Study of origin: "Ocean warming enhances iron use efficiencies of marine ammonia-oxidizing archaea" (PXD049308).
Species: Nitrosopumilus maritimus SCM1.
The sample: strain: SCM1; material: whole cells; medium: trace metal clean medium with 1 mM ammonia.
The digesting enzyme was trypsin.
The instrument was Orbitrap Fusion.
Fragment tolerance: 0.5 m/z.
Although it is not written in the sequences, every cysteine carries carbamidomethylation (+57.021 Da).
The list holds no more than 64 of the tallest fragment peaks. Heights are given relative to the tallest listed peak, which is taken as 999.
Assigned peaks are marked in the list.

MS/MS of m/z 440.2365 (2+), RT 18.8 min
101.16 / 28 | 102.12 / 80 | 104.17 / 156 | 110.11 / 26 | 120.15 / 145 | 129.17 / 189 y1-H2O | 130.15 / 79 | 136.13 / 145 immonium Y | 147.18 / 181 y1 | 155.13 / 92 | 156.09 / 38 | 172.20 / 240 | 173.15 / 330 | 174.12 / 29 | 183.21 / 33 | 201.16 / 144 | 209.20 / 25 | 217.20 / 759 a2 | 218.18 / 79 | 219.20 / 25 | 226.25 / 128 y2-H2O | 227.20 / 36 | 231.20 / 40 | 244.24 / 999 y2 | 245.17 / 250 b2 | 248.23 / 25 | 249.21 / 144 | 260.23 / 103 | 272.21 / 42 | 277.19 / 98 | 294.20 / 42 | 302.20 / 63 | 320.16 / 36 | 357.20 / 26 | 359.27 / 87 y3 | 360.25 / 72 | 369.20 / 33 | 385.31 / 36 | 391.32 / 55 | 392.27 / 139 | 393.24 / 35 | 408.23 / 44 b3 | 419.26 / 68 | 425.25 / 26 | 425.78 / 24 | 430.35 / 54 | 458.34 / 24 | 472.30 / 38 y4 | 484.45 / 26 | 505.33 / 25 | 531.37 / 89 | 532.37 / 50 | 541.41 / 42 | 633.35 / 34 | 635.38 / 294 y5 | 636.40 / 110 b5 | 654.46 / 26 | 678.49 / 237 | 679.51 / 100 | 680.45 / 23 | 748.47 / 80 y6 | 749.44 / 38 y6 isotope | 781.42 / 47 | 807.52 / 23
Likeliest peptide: MIYLDPK
Conf.: 0.99
Formula: C41H66N8O11S | Precursor mass error: +1.4 ppm | Matched intensity: 49% | Cleavages seen: 6 of 6 | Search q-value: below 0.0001 | Protein: 3-dehydroquinate synthase (aroB', A9A235) | Residues: 32-38